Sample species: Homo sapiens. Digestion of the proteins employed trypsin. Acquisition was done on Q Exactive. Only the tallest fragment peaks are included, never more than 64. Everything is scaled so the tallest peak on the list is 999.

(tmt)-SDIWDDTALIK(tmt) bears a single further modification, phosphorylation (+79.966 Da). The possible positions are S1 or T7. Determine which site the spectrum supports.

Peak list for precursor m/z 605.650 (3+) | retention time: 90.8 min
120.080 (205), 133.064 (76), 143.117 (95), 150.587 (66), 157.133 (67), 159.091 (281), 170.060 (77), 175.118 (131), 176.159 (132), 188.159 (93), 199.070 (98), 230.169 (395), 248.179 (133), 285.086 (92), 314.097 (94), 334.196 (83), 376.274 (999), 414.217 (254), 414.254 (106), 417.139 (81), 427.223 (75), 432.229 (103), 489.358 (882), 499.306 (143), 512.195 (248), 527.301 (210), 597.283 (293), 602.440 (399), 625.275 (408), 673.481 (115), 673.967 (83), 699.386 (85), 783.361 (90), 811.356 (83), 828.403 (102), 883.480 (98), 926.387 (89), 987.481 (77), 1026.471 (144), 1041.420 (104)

b2 at 512.195, b3 at 625.275 and b6 at 1041.420: consistent with S1, not with T7. Assigned site S1: (tmt)-S(ph)DIWDDTALIK(tmt).

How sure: 99%
Peaks accounted for:
mz,ion
159.091,imm(W)
230.169,whole tag
376.274,y1
414.217,b2-H3PO4
417.139,internal WDD
489.358,y2
512.195,b2
527.301,b3-H3PO4
597.283,a3
602.440,y3
625.275,b3
673.481,y4
783.361,a4
811.356,b4
828.403,b5-H3PO4
926.387,b5
1041.420,b6